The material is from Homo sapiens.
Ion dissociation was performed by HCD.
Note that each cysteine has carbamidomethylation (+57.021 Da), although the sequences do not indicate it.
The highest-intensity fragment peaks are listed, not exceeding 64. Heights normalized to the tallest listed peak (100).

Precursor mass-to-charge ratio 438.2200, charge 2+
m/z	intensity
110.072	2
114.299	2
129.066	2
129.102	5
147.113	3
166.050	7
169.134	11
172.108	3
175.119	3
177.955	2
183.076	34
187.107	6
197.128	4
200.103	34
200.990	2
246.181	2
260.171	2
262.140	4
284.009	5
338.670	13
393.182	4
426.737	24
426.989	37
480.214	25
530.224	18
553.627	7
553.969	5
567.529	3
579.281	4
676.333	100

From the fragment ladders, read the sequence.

With m/z 438.2200 and charge 2+, the precursor has a neutral mass of 874.425 Da.

y series read C-terminus first; origin at water plus a proton (19.018):
y1 147.113: +128.095 = K
y2 262.140: +115.027 = D
y3 393.182: +131.042 = M
y4 480.214: +87.032 = S
y5 579.281: +99.067 = V
y6 676.333: +97.052 = P
MH+ exceeds the last y ion by 199.10, corresponding to a gap that could be A + Q

From these steps alone: {199.10}PVSMDK.

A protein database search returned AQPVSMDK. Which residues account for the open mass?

AQ accounts for the 199.10 gap (calc. 199.096).
Total: 874.422 Da calculated, 874.425 Da from the precursor.

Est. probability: 99%
Marked peaks:
129.102	y_1-H2O+
147.113	y_1+
169.134	internal-PV-CO
172.108	a_2+
183.076	b_2-NH3+
187.107	internal-VS
197.128	internal-PV
200.103	b_2+
262.140	y_2+
338.670	y_6++
393.182	y_3+
480.214	y_4+
530.224	internal-PVSMD
579.281	y_5+
676.333	y_6+